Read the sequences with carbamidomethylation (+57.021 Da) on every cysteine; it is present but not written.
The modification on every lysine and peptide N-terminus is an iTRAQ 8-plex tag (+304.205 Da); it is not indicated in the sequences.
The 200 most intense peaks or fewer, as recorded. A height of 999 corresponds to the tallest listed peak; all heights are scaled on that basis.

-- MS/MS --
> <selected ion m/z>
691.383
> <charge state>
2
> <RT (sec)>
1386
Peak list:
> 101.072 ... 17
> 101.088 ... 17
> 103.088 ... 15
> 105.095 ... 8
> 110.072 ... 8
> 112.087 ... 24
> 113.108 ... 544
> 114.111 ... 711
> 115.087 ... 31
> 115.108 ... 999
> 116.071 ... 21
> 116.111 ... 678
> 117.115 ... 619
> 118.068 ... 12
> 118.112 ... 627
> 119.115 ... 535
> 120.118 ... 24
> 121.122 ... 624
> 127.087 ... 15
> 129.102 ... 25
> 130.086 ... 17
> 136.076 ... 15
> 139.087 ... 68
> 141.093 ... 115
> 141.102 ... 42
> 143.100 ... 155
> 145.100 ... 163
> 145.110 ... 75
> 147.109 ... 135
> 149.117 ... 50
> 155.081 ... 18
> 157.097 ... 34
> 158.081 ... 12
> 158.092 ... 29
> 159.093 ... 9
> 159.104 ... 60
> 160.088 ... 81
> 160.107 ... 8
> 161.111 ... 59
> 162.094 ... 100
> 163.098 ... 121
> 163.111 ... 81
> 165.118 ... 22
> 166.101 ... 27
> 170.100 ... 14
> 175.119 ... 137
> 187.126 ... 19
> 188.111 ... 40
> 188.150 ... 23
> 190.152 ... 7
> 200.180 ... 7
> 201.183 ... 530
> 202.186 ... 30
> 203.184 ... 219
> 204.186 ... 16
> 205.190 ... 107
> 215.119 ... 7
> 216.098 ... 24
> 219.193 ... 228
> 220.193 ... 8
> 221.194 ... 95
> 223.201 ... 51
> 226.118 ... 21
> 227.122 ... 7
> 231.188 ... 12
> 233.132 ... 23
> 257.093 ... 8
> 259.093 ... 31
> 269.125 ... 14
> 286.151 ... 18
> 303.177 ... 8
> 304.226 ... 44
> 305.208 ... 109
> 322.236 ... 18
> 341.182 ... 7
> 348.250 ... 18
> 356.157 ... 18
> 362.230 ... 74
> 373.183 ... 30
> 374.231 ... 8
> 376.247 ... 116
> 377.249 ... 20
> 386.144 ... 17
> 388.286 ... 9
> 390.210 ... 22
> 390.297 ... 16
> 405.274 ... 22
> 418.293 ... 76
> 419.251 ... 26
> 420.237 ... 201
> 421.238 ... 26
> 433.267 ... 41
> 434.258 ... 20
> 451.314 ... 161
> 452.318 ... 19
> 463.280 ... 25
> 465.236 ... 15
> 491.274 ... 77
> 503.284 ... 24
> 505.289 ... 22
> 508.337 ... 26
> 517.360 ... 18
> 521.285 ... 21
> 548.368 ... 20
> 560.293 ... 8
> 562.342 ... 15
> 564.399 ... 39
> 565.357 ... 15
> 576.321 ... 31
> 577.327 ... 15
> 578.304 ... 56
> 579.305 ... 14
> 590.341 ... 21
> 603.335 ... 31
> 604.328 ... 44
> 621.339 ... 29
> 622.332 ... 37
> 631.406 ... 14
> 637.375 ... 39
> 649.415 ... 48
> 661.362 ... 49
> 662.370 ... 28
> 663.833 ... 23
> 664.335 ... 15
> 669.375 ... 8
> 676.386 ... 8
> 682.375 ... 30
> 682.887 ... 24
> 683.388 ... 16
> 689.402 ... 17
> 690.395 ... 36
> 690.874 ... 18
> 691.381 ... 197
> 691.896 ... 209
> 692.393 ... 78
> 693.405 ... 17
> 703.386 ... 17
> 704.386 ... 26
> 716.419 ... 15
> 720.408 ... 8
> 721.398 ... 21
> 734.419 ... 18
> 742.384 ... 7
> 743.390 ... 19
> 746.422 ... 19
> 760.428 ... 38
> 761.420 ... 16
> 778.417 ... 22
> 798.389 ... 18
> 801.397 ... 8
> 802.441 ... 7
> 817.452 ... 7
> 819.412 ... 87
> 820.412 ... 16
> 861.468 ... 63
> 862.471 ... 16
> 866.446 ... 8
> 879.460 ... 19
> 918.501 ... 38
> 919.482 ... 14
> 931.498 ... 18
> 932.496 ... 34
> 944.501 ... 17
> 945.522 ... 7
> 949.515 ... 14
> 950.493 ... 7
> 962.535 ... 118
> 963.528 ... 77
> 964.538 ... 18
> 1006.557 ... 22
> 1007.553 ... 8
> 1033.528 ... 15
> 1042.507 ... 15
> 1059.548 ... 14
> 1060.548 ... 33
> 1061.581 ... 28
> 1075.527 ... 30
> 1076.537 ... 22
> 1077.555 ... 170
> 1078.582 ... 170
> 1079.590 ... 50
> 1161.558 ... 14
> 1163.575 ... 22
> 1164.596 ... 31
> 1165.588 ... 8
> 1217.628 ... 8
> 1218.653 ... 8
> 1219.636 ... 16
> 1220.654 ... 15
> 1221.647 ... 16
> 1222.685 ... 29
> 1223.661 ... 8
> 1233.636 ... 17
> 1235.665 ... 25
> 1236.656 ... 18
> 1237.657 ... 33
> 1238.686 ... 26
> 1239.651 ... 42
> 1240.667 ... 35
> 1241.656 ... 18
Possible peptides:
1. DTTVGTLSQR: 0.99
PTMs: only the fixed ones
Bonds covered: 9 of 9
Source protein: 26S proteasome non-ATPase regulatory subunit 7 (PSMD7, P51665)
Position in protein: 181-190
Protein's organism: Homo sapiens
Neutral mass: 1380.751 Da
Order taken from the database: none
Assigned peaks: immonium Q 101.072 | immonium R-NH3 112.087 | reporter 113.108 | reporter 114.111 | reporter 115.108 | reporter 116.111 | reporter 117.115 | reporter 118.112 | reporter 119.115 | reporter 120.118 | reporter 121.122 | y1-NH3 158.092 | y1 175.119 | y2-NH3 286.151 | y2 303.177 | cleaved tag 305.208 | y3-NH3 373.183 | y3 390.210 | b1 420.237 | b1 iso1 421.238 | y4 503.284 | b2 521.285 | b3-H2O 604.328 | b3 622.332 | y6 661.362 | y6 iso1 662.370 | precursor-H2O++ 682.375 | precursor++ 691.381 | a4 693.405 | b4-H2O 703.386 | b4 721.398 | y7-NH3 743.390 | y7 760.428 | b5 778.417 | y8 861.468 | y8 iso1 862.471 | b6 879.460 | y9-H2O 944.501 | y9 962.535 | b8-H2O 1061.581

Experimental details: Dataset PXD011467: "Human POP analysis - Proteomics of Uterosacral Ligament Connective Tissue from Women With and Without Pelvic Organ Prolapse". Origin (species): Homo sapiens. Conditions of this sample: material: uterosacral ligament connective tissue. Protease: trypsin. The experiment used Q Exactive as its mass spectrometer.